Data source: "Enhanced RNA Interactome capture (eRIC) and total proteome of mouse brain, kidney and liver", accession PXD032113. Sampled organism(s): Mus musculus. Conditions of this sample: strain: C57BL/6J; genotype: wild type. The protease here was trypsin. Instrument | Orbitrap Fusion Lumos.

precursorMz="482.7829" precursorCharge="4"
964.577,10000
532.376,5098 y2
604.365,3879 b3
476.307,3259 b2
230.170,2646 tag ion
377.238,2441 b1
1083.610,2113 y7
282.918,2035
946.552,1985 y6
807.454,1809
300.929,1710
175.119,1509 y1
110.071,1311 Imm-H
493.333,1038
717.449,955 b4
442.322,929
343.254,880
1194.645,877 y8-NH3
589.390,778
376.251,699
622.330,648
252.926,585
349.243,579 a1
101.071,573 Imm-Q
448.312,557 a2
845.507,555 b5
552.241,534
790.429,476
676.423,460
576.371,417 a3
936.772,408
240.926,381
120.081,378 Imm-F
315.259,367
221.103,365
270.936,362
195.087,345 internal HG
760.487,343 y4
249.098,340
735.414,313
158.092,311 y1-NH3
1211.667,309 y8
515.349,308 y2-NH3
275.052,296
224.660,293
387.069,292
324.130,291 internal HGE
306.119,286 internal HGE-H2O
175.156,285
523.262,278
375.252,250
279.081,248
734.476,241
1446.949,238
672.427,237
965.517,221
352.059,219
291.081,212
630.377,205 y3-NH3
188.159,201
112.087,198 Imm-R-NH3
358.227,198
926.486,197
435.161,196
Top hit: (tmt)-FVQLQHGEIDK(tmt)R (99%)
Mods: a TMT 6/10/11-plex tag on the N-terminus and a TMT 6/10/11-plex tag on K11
Chemical formula: C81[13C]8H144N22[15N]2O23
Theoretical neutral mass: 1927.1045 Da
Matched intensity: 52%
Protein: Cytoplasmic polyadenylation element-binding protein 4 (Cpeb4, Q7TN98)
Organism: Mus musculus